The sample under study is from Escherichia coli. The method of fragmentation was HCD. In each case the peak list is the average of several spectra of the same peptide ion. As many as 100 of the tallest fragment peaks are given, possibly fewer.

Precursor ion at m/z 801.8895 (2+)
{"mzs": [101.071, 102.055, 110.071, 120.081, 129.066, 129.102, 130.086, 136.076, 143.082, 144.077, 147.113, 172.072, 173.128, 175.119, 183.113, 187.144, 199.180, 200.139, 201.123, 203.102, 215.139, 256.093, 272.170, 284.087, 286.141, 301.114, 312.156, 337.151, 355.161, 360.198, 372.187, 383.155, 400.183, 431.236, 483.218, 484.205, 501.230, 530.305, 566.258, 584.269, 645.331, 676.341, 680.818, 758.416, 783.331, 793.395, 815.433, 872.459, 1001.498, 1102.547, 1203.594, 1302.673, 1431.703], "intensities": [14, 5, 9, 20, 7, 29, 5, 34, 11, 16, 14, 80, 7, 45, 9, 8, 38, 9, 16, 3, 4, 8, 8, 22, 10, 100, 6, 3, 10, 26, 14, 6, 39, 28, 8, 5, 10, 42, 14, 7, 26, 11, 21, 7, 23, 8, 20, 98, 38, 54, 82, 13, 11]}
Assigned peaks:
m/z 175.119: y1
m/z 360.198: y3
m/z 431.236: y4
m/z 530.305: y5
m/z 645.331: y6
m/z 758.416: y7
m/z 815.433: y8
m/z 872.459: y9
m/z 1001.498: y10
m/z 1102.547: y11
m/z 1203.594: y12
m/z 1302.673: y13
m/z 1431.703: y14
m/z 172.072: b1
m/z 301.114: b2
m/z 400.183: b3
m/z 501.230: b4
m/z 284.087: b2-NH3
m/z 383.155: b3-NH3
m/z 483.218: b4-H2O
m/z 484.205: b4-NH3
m/z 584.269: b5-H2O
m/z 144.077: a1
m/z 372.187: a3
m/z 129.066: AG internal
m/z 173.128: VT-CO internal
m/z 183.113: VT-H2O internal
m/z 201.123: VT internal
m/z 203.102: TT internal
m/z 286.141: GLD internal
m/z 101.071: Imm-Q
m/z 102.055: Imm-E
Best match: (carb)-QEVTTEGGLDVAGQR, probability 99%
Modifications: carbamylation on the N-terminus; Formula: C64H107N21O27; Theoretical neutral mass: 1601.7645 Da; Bonds covered: 13 of 14; From protein: Pyridoxine 5'-phosphate synthase (pdxJ, P0A794); Protein's organism: Escherichia coli